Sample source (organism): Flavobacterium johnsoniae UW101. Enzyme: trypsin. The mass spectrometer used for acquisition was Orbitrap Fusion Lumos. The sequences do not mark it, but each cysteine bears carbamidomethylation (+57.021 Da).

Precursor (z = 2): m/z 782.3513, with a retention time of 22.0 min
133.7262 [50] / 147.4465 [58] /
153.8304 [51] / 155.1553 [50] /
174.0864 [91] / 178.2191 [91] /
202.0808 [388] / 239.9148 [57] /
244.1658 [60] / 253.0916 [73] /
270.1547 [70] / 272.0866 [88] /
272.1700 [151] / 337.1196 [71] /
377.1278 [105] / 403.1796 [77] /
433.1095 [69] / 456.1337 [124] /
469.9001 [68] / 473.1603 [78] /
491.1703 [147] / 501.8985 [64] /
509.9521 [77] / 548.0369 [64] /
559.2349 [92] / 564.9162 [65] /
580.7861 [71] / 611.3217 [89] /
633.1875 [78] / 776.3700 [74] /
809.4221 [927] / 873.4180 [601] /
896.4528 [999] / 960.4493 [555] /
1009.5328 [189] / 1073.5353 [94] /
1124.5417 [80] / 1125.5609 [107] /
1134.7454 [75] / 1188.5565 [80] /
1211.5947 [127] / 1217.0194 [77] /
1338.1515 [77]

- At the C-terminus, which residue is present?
  R, that is, arginine.

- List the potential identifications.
  NSSSDISPTAGQM[Oxidation]PR
Certainty: almost certain, 99%

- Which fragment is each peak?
  y2: 272.1700
y7: 776.3700
y8: 873.4180
y9: 960.4493
y10: 1073.5353
y11: 1188.5565
b2: 202.0808
b5: 491.1703
y6-64: 611.3217
y8-64: 809.4221
y9-64: 896.4528
y10-64: 1009.5328
y12-64: 1211.5947
b3-17: 272.0866
b5-18: 473.1603
a2: 174.0864
int SSSD: 377.1278
int SSDI: 403.1796

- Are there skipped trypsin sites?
  No missed sites.

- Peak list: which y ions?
  y2, y7, y8, y9, y10 and y11.